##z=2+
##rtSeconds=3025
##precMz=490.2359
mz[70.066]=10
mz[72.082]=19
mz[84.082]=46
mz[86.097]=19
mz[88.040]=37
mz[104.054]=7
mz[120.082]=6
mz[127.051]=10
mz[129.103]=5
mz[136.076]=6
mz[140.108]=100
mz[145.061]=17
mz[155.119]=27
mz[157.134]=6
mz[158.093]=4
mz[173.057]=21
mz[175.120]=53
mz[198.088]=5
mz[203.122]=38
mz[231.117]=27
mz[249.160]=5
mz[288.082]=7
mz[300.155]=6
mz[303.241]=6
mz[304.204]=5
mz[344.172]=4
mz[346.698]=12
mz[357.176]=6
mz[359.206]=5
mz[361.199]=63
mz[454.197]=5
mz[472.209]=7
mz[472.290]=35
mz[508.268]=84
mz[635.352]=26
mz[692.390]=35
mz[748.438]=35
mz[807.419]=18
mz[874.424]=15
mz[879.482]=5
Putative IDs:
1. DGDK[+56.0262]FWR, very likely
Chemical formula: C45H62N12O13
Matched intensity: 45%
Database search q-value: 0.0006
Residues whose order the peaks leave open: D1-G2
Annotated peaks: 88.04 [a_1], 120.08 [Imm-F], 145.06 [a_2], 158.09 [y_1-NH3], 173.06 [b_2], 175.12 [y_1], 288.08 [b_3], 300.16 [int DK[+56.0262]], 344.17 [y_2-NH3], 346.70 [y_4++], 357.18 [int GDK[+56.0262]], 361.20 [y_2], 454.20 [b_4-H2O], 472.21 [b_4], 508.27 [y_3], 692.39 [y_4], 807.42 [y_5]

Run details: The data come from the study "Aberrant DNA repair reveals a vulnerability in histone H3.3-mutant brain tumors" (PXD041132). Biological source: Homo sapiens. Digestion enzyme: trypsin. Instrument and fragmentation method: Q Exactive HF, HCD.